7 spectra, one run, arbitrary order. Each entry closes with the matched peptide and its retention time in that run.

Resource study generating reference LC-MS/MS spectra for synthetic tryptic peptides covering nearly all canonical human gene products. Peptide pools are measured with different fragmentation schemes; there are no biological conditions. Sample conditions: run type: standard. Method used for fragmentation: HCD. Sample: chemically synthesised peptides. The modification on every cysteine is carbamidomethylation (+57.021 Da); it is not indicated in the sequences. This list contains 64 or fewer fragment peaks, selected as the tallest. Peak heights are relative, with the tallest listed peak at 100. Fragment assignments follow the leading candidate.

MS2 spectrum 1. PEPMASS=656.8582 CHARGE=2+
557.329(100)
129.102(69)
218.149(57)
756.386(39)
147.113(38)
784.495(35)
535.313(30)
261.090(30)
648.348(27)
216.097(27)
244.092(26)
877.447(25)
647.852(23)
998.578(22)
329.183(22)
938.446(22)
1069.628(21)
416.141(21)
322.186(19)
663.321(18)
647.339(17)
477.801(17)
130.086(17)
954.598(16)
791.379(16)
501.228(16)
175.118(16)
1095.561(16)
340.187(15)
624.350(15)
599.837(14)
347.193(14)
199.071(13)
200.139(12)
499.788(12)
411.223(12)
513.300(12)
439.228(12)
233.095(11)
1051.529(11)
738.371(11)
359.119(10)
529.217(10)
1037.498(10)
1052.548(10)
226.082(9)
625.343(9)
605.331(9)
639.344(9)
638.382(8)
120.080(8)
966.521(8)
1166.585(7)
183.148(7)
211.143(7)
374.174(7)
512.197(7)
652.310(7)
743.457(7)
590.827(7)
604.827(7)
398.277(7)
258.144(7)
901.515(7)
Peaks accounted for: 147.113 y1; 218.149 y2; 347.193 y3; 557.329 y5; 784.495 y7; 954.598 y9; 477.801 y9^2+; 1069.628 y10; 535.313 y10^2+; 599.837 y11^2+; 244.092 b2; 359.119 b3; 416.141 b4; 529.217 b5; 756.386 b7; 966.521 b9; 1095.561 b10; 129.102 y1-H2O; 130.086 y1-NH3; 200.139 y2-H2O; 329.183 y3-H2O; 638.382 y6-H2O; 590.827 y11-H2O^2+; 226.082 b2-H2O; 512.197 b5-NH3; 738.371 b7-H2O; 216.097 a2; 501.228 a5; 647.852 precursor-H2O^2+; 648.348 precursor-NH3^2+; 183.148 internal PI-CO; 211.143 internal PI; 340.187 internal PIE; 398.277 internal GIKV; 411.223 internal PIEA
Ranked matches: {"NEDGIKVPIEAK": "99%"}
Elution time: 28.8 minutes

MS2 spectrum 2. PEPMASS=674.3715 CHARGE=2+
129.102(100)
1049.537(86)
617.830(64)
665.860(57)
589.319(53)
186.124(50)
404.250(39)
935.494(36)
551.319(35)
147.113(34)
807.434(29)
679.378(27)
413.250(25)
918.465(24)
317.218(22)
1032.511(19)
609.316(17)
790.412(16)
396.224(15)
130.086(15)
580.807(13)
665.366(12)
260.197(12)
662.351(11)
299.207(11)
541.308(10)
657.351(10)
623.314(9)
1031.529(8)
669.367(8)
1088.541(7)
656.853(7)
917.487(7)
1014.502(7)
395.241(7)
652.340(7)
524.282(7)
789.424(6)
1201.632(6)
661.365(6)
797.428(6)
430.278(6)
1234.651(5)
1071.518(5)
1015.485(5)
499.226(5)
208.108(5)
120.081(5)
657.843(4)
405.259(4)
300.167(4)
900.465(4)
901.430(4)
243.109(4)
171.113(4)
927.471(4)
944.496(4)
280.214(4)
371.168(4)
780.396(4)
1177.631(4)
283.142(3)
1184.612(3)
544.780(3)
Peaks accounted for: 147.113 y1; 260.197 y2; 317.218 y3; 404.250 y4; 551.319 y5; 679.378 y6; 807.434 y7; 935.494 y8; 1049.537 y9; 1177.631 y10; 589.319 y10^2+; 1234.651 y11; 617.830 y11^2+; 171.113 b2; 299.207 b3; 413.250 b4; 541.308 b5; 669.367 b6; 797.428 b7; 944.496 b8; 1031.529 b9; 1088.541 b10; 544.780 b10^2+; 1201.632 b11; 129.102 y1-H2O; 130.086 y1-NH3; 661.365 y6-H2O; 662.351 y6-NH3; 789.424 y7-H2O; 790.412 y7-NH3; 917.487 y8-H2O; 918.465 y8-NH3; 1032.511 y9-NH3; 580.807 y10-NH3^2+; 609.316 y11-NH3^2+; 395.241 b4-H2O; 396.224 b4-NH3; 524.282 b5-NH3; 652.340 b6-NH3; 780.396 b7-NH3; 927.471 b8-NH3; 1014.502 b9-NH3; 1071.518 b10-NH3; 1184.612 b11-NH3; 665.366 precursor-H2O^2+; 665.860 precursor-NH3^2+; 186.124 internal GK; 243.109 internal NQ; 300.167 internal GKN; 371.168 internal NQQ; 499.226 internal NQQQ; 120.081 Imm-F
Ranked matches: {"LGKNQQQFSGLK": "99%"}
Elution time: 20.9 minutes

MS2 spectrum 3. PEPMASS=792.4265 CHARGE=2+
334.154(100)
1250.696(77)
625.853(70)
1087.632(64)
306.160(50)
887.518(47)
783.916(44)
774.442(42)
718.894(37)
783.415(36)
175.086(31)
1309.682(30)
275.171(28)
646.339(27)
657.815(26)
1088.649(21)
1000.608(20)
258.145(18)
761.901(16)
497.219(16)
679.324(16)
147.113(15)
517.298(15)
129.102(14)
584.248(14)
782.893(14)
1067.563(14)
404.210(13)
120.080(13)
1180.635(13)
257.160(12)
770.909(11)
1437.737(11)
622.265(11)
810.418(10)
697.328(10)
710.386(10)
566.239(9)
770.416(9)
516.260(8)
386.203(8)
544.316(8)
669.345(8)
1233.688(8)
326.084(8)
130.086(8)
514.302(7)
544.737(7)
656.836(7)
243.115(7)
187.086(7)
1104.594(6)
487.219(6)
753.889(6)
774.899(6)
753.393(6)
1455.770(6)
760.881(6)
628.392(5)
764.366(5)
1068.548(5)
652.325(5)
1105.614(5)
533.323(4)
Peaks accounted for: 147.113 y1; 275.171 y2; 404.210 y3; 517.298 y4; 646.339 y5; 774.442 y6; 887.518 y7; 1000.608 y8; 1087.632 y9; 544.316 y9^2+; 1250.696 y10; 625.853 y10^2+; 718.894 y11^2+; 334.154 b2; 497.219 b3; 584.248 b4; 697.328 b5; 810.418 b6; 1067.563 b8; 1180.635 b9; 1309.682 b10; 1437.737 b11; 129.102 y1-H2O; 130.086 y1-NH3; 257.160 y2-H2O; 258.145 y2-NH3; 386.203 y3-H2O; 710.386 y11-NH3^2+; 566.239 b4-H2O; 679.324 b5-H2O; 306.160 a2; 783.415 precursor-H2O^2+; 783.916 precursor-NH3^2+; 120.080 Imm-F
Ranked matches: {"FWYSLLKELEQK": "99%"}
Elution time: 51.9 minutes

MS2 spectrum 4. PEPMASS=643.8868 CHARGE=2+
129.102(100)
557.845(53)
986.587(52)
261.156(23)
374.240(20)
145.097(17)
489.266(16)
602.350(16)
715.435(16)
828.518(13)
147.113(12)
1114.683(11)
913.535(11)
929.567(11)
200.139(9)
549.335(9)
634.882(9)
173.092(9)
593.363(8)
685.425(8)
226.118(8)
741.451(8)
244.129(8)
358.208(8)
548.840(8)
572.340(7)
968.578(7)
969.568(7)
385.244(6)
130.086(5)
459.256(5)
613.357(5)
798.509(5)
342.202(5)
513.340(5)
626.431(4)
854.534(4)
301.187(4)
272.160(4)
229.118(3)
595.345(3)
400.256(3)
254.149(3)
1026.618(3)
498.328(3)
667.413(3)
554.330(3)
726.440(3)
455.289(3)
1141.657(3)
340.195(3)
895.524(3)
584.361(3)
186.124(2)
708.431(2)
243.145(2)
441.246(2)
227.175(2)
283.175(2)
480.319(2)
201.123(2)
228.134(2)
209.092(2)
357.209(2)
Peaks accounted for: 147.113 y1; 261.156 y2; 374.240 y3; 489.266 y4; 602.350 y5; 715.435 y6; 828.518 y7; 929.567 y8; 986.587 y9; 1114.683 y10; 557.845 y10^2+; 593.363 y11^2+; 173.092 b2; 301.187 b3; 358.208 b4; 459.256 b5; 572.340 b6; 685.425 b7; 798.509 b8; 913.535 b9; 1026.618 b10; 129.102 y1-H2O; 130.086 y1-NH3; 243.145 y2-H2O; 244.129 y2-NH3; 968.578 y9-H2O; 969.568 y9-NH3; 548.840 y10-H2O^2+; 549.335 y10-NH3^2+; 584.361 y11-H2O^2+; 283.175 b3-H2O; 340.195 b4-H2O; 441.246 b5-H2O; 554.330 b6-H2O; 667.413 b7-H2O; 895.524 b9-H2O; 145.097 a2; 634.882 precursor-H2O^2+; 186.124 internal KG; 200.139 internal AK; 201.123 internal LD-CO; 227.175 internal LL; 228.134 internal LN; 229.118 internal LD; 254.149 internal GTL-H2O; 272.160 internal GTL; 342.202 internal LLD; 385.244 internal GTLL; 400.256 internal KGTL; 455.289 internal LLLD
Ranked matches: {"TAKGTLLLDLNK": "99%"}
Elution time: 35.0 minutes

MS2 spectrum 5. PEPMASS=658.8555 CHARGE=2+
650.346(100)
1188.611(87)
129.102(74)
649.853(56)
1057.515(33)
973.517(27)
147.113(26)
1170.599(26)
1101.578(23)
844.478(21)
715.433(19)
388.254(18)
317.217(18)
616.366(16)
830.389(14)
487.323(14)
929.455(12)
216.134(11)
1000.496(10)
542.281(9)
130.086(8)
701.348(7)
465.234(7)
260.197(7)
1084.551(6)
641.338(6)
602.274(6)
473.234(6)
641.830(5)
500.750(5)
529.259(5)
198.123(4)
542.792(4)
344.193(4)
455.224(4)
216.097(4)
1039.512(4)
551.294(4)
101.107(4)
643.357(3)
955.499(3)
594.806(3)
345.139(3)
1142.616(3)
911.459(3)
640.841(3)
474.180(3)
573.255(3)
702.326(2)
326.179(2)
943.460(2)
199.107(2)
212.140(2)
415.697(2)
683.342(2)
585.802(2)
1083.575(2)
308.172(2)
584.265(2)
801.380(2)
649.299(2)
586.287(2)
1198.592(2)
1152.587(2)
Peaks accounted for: 147.113 y1; 260.197 y2; 317.217 y3; 388.254 y4; 487.323 y5; 616.366 y6; 715.433 y7; 844.478 y8; 973.517 y9; 1101.578 y10; 551.294 y10^2+; 1188.611 y11; 594.806 y11^2+; 216.134 b2; 344.193 b3; 473.234 b4; 602.274 b5; 701.348 b6; 830.389 b7; 415.697 b7^2+; 929.455 b8; 465.234 b8^2+; 1000.496 b9; 500.750 b9^2+; 1057.515 b10; 529.259 b10^2+; 1170.599 b11; 585.802 b11^2+; 129.102 y1-H2O; 130.086 y1-NH3; 955.499 y9-H2O; 1083.575 y10-H2O; 1084.551 y10-NH3; 542.281 y10-H2O^2+; 198.123 b2-H2O; 199.107 b2-NH3; 326.179 b3-H2O; 455.224 b4-H2O; 584.265 b5-H2O; 683.342 b6-H2O; 1039.512 b10-H2O; 1152.587 b11-H2O; 101.107 a1; 649.853 precursor-H2O^2+; 650.346 precursor-NH3^2+; 216.097 internal SQ; 345.139 internal SQE; 474.180 internal SQEE
Ranked matches: {"KSQEEVEVAGIK": "99%"}
Elution time: 23.2 minutes

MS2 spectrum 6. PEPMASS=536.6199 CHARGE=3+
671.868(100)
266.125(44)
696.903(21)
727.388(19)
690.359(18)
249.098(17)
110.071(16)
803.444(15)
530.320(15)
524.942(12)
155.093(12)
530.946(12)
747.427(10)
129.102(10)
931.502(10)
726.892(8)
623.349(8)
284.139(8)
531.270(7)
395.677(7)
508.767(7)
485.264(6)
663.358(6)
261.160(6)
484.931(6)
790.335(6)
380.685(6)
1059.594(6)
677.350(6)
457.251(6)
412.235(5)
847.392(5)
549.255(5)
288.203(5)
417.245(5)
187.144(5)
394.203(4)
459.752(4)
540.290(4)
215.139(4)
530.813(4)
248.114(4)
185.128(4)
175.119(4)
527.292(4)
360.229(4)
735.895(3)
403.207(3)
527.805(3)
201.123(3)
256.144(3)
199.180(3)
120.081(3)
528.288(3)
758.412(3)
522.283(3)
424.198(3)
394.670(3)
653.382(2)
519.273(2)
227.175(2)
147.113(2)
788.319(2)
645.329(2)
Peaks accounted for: 175.119 y1; 288.203 y2; 417.245 y3; 690.359 y5; 803.444 y6; 931.502 y7; 1059.594 y8; 671.868 y10^2+; 735.895 y11^2+; 266.125 b2; 549.255 b4; 677.350 b5; 403.207 b6^2+; 459.752 b7^2+; 457.251 y7-H2O^2+; 663.358 y10-NH3^2+; 726.892 y11-H2O^2+; 727.388 y11-NH3^2+; 248.114 b2-H2O; 249.098 b2-NH3; 394.203 b6-H2O^2+; 530.946 precursor-NH3^3+; 256.144 internal PW-CO; 284.139 internal PW; 412.235 internal PWK; 540.290 internal QPWK; 110.071 Imm-H
Ranked matches: {"HQPWKQLCLELR": "99%"}
Elution time: 34.7 minutes

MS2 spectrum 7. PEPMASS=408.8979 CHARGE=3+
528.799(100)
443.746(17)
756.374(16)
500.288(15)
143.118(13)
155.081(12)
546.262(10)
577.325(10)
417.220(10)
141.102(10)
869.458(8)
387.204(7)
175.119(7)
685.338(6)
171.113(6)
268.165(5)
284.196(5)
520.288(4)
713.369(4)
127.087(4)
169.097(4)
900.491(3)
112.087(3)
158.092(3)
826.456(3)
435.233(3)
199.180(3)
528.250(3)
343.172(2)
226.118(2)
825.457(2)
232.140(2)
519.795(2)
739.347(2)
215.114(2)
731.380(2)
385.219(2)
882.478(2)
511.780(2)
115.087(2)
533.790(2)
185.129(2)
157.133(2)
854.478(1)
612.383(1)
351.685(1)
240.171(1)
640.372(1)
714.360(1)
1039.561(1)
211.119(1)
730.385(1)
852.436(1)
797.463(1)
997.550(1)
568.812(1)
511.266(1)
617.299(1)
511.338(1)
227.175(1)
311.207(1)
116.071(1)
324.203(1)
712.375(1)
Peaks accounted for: 175.119 y1; 232.140 y2; 417.220 y4; 546.262 y5; 351.685 y6^2+; 387.204 y7^2+; 443.746 y8^2+; 500.288 y9^2+; 528.799 y10^2+; 577.325 y11^2+; 385.219 y11^3+; 169.097 b2; 226.118 b3; 158.092 y1-NH3; 215.114 y2-NH3; 343.172 y3-NH3; 528.250 y5-H2O; 685.338 y6-NH3; 756.374 y7-NH3; 869.458 y8-NH3; 435.233 y8-NH3^2+; 1039.561 y10-NH3; 519.795 y10-H2O^2+; 520.288 y10-NH3^2+; 568.812 y11-NH3^2+; 141.102 a2; 127.087 internal PG-CO; 143.118 internal GL-CO; 155.081 internal PG; 157.133 internal LA-CO; 171.113 internal GL; 185.129 internal LA; 199.180 internal LL-CO; 227.175 internal LL; 268.165 internal PGL; 284.196 internal GLL; 112.087 Imm-R-NH3
Ranked matches: {"APGLLAREGQGR": "99%"}
Elution time: 20.8 minutes